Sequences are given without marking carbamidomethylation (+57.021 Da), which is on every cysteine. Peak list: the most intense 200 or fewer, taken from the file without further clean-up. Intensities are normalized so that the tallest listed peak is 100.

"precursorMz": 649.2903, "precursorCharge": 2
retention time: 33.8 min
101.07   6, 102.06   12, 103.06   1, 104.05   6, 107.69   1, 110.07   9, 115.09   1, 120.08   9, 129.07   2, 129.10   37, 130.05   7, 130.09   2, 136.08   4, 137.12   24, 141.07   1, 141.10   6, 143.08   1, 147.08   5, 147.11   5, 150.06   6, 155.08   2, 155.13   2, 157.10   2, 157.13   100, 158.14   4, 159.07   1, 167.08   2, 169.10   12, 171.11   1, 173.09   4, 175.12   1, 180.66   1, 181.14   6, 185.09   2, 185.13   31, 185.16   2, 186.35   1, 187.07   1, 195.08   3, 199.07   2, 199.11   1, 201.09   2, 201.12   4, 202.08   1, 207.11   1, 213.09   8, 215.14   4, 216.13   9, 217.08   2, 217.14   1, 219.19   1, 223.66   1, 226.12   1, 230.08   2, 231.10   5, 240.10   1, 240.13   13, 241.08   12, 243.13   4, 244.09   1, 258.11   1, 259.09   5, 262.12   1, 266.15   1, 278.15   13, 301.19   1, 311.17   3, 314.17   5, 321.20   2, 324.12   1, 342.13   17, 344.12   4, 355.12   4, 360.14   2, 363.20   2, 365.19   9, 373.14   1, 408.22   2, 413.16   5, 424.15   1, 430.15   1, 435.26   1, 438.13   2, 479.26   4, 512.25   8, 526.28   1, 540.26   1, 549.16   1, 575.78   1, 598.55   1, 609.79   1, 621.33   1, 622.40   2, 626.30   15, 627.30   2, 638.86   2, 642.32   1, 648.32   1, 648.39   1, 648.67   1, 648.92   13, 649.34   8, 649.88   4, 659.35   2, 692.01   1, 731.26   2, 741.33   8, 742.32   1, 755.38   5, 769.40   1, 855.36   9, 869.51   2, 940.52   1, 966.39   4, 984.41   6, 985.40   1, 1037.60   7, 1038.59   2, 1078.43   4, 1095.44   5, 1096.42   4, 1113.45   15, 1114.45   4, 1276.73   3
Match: AIEENN(+0.98)NFSKM (85%); ALEENN(+0.98)NFSKM (10%)
Modified residues: deamidation on N6 | Formula: C54H84N14O21S | Error: +0.3 ppm | Intensity explained: 52% | Measured neutral mass: 1296.566 Da
Assigned peaks (best match):
mz,ion
102.06,imm. E
104.05,imm. M
120.08,imm. F
150.06,y1
157.13,a2
158.14,a2 iso1
185.13,b2
202.08,int NN(+0.98)-CO
215.14,int IE-CO
216.13,int SK
217.14,int SK iso1
230.08,int NN(+0.98)
231.10,int EE-CO
241.08,int EE-H2O
243.13,int IE
244.09,int EN
259.09,int EE
262.12,int NF
278.15,y2
314.17,b3
344.12,int NN(+0.98)N
355.12,int EEN-H2O
363.20,int FSK
365.19,y3
373.14,int EEN
512.25,y4
626.30,y5
627.30,y5 iso1
741.33,y6
855.36,y7
966.39,y8-H2O
984.41,y8
985.40,y8 iso1
1095.44,y9-H2O
1096.42,y9-NH3
1113.45,y9
1114.45,y9 iso1

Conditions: The sample was taken from Homo sapiens. Recorded for this sample: strain: MCF-7; material: cell lysate; method: SILAC, Q Exactive; silac pair: MCF-7 vs MCF-7 control. Note that fragmentation was by HCD.